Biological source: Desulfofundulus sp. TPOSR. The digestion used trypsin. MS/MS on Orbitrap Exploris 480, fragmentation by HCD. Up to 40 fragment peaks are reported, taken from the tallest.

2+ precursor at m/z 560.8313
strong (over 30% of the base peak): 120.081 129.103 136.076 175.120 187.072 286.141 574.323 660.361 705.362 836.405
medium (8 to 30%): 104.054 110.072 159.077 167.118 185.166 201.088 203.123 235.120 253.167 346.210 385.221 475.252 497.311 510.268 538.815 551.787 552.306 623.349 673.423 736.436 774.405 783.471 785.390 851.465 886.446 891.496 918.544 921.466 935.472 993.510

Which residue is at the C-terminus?
Arginine, i.e. R.

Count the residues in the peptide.
The peptide has 9 residues.

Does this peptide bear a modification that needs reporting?
No modification to report.

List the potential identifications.
1) LRDLLATYR: 0.99

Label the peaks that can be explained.
m/z 175.12: y1
m/z 510.27: y4
m/z 623.35: y5
m/z 736.44: y6
m/z 851.47: y7
m/z 385.22: b3
m/z 783.47: b7
m/z 253.17: b2-NH3
m/z 552.31: parent-NH3++
m/z 136.08: Y immonium
Likely interfering peptide: DAVMMVEAGAK (2+, m/z 561.27): b2 187.07, b3 286.14, y4 346.21, y5 475.25, y6 574.32, y7 705.36, y8 836.41, y9 935.47